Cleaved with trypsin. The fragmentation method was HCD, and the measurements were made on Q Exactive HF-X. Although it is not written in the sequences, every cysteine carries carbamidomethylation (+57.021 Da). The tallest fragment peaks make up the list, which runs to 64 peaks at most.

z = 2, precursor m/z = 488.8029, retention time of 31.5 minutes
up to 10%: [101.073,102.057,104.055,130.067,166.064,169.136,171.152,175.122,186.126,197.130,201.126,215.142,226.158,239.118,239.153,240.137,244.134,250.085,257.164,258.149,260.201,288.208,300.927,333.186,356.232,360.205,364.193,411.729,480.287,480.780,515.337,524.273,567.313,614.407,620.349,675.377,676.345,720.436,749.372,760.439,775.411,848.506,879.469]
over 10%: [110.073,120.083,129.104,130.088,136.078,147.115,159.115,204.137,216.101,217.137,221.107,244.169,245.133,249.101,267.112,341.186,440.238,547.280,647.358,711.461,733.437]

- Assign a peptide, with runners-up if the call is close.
  KQTVYIPK
How sure: secure, 98%
Close rivals: none in contention

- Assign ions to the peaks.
  y1+ at 147.115, y2+ at 244.169, y6+ at 720.436, y7+ at 848.506, b2+ at 257.164, b5+ at 620.349, b6+ at 733.437, y1-H2O+ at 129.104, y1-NH3+ at 130.088, y2-H2O+ at 226.158, b2-H2O+ at 239.153, b2-NH3+ at 240.137, b3-NH3+ at 341.186, precursor-NH3++ at 480.287, internal-TVY at 364.193, imm(Q) at 101.073, imm(Y) at 136.078

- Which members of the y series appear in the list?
  y1, y2, y6 and y7.

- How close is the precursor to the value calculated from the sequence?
  Expected m/z 488.7949; deviation +16.3 ppm.

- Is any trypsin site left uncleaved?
  1, C-terminal to K1.

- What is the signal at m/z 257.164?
  The ion at m/z 257.164 is b2+, corresponding to the first 2 residues (KQ), charge 1+.